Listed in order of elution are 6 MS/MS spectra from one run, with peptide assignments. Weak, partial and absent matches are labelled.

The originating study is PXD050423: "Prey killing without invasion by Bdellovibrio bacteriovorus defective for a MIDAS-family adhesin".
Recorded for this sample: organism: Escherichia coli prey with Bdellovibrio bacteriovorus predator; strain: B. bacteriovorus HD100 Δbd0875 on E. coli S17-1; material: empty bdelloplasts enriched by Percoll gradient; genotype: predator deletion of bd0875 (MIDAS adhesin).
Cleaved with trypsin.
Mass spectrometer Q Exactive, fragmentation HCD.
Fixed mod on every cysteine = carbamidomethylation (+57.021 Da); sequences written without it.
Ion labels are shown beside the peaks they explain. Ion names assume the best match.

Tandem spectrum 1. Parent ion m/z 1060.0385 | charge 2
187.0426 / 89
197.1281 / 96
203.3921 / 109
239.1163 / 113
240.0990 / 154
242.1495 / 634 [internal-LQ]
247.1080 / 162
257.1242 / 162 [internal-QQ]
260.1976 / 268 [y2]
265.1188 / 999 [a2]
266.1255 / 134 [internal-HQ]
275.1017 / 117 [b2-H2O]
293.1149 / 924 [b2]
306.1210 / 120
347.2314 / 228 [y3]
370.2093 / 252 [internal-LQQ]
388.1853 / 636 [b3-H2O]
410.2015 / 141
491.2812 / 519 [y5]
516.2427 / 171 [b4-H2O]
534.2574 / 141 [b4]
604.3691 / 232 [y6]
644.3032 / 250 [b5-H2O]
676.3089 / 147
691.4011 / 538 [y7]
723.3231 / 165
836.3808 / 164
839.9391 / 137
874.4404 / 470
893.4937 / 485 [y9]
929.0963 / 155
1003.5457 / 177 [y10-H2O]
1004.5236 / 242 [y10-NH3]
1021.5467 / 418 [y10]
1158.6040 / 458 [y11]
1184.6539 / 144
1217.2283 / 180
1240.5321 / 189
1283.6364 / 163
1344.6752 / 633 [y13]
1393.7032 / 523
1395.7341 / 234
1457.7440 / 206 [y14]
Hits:
1. EYLQQLGEHQTTSIGSSLK (50%)
2. EYLQQIGEHQTTSIGSSLK (50%)
The I/L forms fit the peaks equally well.

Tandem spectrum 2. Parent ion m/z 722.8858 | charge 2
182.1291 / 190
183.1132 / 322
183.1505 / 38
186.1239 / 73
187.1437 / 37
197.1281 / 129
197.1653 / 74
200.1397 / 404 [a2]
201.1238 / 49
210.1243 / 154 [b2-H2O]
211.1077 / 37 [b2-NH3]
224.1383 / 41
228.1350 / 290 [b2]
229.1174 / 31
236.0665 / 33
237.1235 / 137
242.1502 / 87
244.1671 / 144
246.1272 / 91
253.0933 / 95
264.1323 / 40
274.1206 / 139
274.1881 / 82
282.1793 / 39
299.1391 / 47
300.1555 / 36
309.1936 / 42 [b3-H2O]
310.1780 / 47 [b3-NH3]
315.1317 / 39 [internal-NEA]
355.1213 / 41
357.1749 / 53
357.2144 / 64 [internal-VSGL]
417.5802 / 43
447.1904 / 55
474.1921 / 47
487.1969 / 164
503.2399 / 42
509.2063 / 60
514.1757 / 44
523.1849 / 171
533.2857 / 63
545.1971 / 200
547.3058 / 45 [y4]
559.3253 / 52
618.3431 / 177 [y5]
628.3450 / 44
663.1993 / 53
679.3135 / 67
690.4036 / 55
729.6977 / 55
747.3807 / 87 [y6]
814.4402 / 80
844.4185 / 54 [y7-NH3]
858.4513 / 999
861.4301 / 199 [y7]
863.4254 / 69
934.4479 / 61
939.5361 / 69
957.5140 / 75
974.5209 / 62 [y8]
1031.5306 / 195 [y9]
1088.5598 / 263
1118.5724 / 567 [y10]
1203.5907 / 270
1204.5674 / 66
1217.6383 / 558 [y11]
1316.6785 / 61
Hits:
1. QVVSGLNEAQLMR (99%)
PTMs: none; Backbone bonds with an ion: 8 of 12; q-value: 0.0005; Order not fixed by the main ion series: Q1-V2, Q10-R13

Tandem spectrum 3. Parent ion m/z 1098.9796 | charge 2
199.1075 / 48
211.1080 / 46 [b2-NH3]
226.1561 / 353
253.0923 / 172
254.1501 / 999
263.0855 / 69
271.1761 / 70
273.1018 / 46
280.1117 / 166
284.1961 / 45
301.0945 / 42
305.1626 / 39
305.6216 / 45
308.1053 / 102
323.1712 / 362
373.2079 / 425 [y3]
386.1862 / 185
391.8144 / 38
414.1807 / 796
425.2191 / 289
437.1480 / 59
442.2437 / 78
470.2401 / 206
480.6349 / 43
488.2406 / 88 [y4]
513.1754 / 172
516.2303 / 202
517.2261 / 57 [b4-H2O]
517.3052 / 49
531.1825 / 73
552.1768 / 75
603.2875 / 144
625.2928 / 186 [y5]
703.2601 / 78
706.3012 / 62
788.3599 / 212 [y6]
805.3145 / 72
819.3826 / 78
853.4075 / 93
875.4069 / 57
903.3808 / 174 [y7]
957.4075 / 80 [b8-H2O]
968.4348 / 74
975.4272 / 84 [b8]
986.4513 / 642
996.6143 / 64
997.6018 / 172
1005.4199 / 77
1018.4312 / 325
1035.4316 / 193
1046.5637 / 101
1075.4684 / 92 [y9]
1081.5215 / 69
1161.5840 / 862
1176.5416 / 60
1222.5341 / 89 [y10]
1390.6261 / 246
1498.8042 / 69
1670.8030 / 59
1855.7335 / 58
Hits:
1. INCFEDPVFTADYHDPEK (90%)
PTMs: only the fixed ones; Backbone bonds with an ion: 7 of 17; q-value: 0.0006; Order not fixed by the main ion series: I1-V8, T10-A11, P16-K18

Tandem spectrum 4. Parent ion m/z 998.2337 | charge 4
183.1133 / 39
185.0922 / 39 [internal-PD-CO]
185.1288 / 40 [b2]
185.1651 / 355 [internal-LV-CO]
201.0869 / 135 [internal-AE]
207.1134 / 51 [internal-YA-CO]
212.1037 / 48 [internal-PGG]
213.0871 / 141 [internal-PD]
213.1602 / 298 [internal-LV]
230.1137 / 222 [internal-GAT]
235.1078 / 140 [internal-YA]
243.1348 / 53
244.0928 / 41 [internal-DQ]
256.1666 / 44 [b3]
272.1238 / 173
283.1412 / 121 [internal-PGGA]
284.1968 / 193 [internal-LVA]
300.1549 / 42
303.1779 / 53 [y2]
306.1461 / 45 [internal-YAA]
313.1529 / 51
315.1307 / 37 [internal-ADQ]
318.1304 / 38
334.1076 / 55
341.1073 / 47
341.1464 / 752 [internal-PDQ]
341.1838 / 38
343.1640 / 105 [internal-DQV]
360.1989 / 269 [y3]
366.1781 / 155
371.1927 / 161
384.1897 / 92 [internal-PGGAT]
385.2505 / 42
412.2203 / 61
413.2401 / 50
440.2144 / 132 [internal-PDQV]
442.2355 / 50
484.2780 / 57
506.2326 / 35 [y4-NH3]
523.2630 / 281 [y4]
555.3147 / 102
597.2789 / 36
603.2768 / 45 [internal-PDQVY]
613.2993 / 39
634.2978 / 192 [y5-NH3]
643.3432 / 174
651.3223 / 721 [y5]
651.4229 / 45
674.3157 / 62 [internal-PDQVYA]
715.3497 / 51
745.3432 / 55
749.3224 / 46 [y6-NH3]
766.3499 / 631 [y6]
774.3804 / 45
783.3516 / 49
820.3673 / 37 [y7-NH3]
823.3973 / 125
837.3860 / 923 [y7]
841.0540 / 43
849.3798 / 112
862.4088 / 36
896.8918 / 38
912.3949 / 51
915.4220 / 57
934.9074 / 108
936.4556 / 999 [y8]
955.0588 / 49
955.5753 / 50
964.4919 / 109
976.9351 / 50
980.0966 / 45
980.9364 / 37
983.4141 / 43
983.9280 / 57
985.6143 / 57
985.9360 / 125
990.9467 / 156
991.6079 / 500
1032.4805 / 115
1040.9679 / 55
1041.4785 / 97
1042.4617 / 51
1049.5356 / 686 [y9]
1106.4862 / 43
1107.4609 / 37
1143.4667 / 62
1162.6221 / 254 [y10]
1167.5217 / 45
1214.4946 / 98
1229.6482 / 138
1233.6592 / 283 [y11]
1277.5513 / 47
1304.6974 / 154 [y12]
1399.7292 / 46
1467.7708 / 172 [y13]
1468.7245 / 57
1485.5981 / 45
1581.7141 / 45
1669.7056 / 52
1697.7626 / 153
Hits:
1. IAAKASCAEGETIHNM(ox)PGGATPDQVYAALLVADQYGQR (90%)
PTMs: oxidation on M16; Backbone bonds with an ion: 14 of 37; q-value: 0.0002; Order not fixed by the main ion series: I1-A2, K4-V25, Q37-R38

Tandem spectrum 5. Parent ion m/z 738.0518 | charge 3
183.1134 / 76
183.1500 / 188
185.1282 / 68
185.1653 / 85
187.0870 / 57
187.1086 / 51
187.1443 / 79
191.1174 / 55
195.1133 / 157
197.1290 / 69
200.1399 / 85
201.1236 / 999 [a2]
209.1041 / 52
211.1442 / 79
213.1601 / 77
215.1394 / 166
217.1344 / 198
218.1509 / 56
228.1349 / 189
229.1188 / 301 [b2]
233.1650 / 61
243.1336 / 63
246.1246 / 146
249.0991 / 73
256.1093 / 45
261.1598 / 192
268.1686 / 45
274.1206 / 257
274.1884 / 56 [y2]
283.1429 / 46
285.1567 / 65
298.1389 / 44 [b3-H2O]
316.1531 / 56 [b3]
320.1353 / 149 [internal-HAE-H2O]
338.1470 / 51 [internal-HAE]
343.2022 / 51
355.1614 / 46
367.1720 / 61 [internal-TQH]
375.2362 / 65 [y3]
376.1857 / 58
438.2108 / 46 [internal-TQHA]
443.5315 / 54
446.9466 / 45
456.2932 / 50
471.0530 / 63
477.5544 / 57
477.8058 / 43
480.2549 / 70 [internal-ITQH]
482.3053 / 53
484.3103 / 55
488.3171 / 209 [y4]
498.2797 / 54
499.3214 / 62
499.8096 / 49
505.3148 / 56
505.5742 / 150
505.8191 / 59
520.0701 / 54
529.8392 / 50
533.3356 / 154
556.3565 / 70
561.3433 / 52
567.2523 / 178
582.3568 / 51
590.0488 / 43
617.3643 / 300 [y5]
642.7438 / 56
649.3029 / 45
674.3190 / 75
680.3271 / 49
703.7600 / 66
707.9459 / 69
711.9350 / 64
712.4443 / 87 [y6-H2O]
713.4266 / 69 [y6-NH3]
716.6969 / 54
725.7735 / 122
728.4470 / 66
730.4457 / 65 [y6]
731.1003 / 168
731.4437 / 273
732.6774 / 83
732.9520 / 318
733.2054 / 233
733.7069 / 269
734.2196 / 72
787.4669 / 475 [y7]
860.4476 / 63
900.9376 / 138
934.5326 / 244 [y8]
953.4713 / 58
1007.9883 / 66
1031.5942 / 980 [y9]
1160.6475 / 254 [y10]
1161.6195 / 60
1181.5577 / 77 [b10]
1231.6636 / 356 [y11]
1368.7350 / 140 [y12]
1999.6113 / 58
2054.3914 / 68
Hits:
1. DLSWITQHAEPFGIEITVR (99%)
PTMs: none; Backbone bonds with an ion: 13 of 18; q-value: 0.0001; Order not fixed by the main ion series: D1-L2, W4-Q7, V18-R19

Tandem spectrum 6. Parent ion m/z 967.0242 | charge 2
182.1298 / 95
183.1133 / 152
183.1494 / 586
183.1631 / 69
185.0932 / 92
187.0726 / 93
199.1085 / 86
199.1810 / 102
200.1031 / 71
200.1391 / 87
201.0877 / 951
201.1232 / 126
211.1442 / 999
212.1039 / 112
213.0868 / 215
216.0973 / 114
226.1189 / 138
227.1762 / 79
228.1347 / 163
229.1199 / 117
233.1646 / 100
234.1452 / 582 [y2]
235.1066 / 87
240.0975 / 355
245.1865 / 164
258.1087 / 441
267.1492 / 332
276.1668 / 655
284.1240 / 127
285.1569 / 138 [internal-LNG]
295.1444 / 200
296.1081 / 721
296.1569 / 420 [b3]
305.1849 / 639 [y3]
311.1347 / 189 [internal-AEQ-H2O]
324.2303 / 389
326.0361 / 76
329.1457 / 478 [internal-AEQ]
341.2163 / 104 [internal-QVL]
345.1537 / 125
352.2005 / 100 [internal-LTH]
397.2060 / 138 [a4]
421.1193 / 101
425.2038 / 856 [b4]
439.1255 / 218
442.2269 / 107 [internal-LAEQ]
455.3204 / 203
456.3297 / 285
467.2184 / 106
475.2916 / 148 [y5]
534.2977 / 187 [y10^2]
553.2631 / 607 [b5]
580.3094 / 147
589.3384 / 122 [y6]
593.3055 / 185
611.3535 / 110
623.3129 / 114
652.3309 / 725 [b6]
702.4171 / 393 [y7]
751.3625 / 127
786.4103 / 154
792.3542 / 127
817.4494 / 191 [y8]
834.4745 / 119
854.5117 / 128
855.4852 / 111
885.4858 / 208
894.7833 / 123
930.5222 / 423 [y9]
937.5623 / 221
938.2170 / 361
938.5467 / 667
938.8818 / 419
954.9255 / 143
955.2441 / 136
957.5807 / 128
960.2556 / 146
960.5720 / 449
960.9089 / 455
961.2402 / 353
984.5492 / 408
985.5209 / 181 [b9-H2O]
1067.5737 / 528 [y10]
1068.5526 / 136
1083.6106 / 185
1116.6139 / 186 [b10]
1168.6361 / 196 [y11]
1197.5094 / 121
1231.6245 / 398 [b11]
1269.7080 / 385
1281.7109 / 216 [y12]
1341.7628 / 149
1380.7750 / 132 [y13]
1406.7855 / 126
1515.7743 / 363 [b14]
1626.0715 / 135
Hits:
1. (pyro)-QLAEQVLTHLDLNGIASK (99%)
PTMs: cyclisation to pyroglutamate on the N-terminus; Backbone bonds with an ion: 14 of 17; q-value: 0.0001; Order not fixed by the main ion series: Q1-A3, S17-K18